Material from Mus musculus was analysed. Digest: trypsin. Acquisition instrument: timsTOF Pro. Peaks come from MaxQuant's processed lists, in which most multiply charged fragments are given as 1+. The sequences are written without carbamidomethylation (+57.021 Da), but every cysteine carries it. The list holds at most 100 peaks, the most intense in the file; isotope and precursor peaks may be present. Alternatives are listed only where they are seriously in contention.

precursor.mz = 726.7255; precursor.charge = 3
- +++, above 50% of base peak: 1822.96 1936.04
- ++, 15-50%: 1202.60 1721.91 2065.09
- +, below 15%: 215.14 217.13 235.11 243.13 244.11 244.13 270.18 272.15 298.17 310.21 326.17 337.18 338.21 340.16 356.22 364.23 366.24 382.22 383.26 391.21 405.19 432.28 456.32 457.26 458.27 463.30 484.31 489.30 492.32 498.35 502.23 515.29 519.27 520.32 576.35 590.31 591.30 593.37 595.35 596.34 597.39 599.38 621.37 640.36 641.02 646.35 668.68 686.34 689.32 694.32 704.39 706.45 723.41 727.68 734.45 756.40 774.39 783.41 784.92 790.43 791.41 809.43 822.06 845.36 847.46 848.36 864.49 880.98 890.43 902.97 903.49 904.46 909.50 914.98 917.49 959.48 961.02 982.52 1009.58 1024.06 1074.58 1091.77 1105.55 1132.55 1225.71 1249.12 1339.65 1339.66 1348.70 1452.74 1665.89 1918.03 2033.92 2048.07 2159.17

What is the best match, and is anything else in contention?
{"LELTGVLLHPEWSLATGWR": "99%"}

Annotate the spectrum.
215.14 is a2; 243.13 is b2; 244.11 is int. GW; 338.21 is b3-H2O; 356.22 is b3; 364.23 is int. LLH; 383.26 is int. GVLL; 457.26 is b4; 463.30 is int. VLLH; 502.23 is y4-NH3; 519.27 is y4; 590.31 is y5; 595.35 is b6-H2O; 783.41 is y13^2; 790.43 is y7; 880.98 is b16^2; 902.97 is y16-H2O^2; 903.49 is y16-NH3^2; 909.50 is b17^2; 959.48 is y8-NH3; 1105.55 is y9; 1202.60 is y10; 1339.65 is y11; 1452.74 is y12; 1721.91 is y15; 1822.96 is y16; 1918.03 is y17-H2O; 1936.04 is y17; 2048.07 is y18-NH3; 2065.09 is y18